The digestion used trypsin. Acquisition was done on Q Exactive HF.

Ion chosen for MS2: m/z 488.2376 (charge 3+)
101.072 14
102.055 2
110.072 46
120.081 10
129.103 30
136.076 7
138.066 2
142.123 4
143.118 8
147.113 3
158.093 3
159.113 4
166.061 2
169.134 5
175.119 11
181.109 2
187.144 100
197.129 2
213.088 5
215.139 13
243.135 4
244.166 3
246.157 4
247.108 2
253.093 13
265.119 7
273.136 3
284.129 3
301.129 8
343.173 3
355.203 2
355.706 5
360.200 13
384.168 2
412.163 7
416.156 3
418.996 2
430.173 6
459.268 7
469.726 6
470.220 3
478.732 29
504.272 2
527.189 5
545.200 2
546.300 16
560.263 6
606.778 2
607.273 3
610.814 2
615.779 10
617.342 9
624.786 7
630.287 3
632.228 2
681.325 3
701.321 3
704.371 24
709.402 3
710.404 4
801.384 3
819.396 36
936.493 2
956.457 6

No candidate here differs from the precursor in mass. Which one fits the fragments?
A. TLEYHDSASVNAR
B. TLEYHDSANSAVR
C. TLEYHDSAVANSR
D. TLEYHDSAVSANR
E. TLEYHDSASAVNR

It is A, TLEYHDSASVNAR. Match counts for b and y ions: 14 for A, 11 for B, 11 for C, 12 for D and 12 for E.

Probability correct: 0.99
Peak identities:
187.144,a2
110.072,Imm-H
819.396,y8
478.732,y9 2+
704.371,y7
546.300,y5
253.093,int. HD
360.200,y3
215.139,b2
175.119,y1
615.779,y11-H2O 2+
617.342,y6
301.129,int. YH
136.076,Imm-Y
624.786,y11 2+
412.163,int. EYH-H2O
459.268,y4
956.457,y9
430.173,int. EYH
469.726,y9-H2O 2+
560.263,y10 2+
243.135,int. LE
246.157,y2
681.325,y12 2+
273.136,int. YH-CO
158.093,y1-NH3
416.156,int. YHD
801.384,y8-H2O
343.173,y3-NH3
470.220,y9-NH3 2+
197.129,b2-H2O
102.055,Imm-E
545.200,int. EYHD